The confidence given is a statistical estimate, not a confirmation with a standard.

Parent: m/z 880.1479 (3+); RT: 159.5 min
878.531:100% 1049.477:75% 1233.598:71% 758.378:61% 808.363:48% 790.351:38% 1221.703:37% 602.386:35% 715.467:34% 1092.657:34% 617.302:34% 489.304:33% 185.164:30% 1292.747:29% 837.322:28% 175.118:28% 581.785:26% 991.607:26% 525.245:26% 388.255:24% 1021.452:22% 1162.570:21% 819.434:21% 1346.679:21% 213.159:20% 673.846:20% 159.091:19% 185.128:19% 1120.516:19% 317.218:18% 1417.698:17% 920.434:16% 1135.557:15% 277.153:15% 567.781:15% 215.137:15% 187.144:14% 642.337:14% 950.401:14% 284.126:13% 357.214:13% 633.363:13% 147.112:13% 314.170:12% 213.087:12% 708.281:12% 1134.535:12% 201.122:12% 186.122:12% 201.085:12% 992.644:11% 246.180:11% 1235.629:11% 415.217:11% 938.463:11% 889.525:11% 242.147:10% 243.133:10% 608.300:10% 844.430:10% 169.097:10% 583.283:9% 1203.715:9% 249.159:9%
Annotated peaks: {"147.112": "y1", "246.180": "y2", "317.218": "y3", "388.255": "y4", "489.304": "y5", "602.386": "y6", "715.467": "y7", "878.531": "y8", "991.607": "y9", "1092.657": "y10", "1221.703": "y11", "1292.747": "y12", "213.159": "b2", "642.337": "b6", "920.434": "b8", "1049.477": "b9", "525.245": "b9++", "1162.570": "b10", "581.785": "b10++", "1233.598": "b11", "617.302": "b11++", "1346.679": "b12", "673.846": "b12++", "1417.698": "b13", "608.300": "b11-H2O++", "185.164": "a2", "185.128": "int. LA", "186.122": "int. GK", "187.144": "int. TI-CO", "201.085": "int. AE", "215.137": "int. TI", "242.147": "int. AAV", "243.133": "int. EL", "249.159": "int. IY-CO", "277.153": "int. IY", "314.170": "int. ELA", "357.214": "int. ITAA", "415.217": "int. LAET"}
Best hit: LVGKDEYDELALAETIYIITAAVK
Conf.: 99%
Modified residues: none
Formula: C121H196N26O39
Calculated mass: 2637.4153 Da
Mass error: +2.5 ppm
Explained intensity: 66%
Bond coverage: 18 of 23
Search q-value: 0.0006
Peptide ends: one end was not made by the enzyme

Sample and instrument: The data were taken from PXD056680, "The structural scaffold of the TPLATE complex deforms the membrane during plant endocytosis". Species of origin: Arabidopsis thaliana. Protein digestion was performed with trypsin.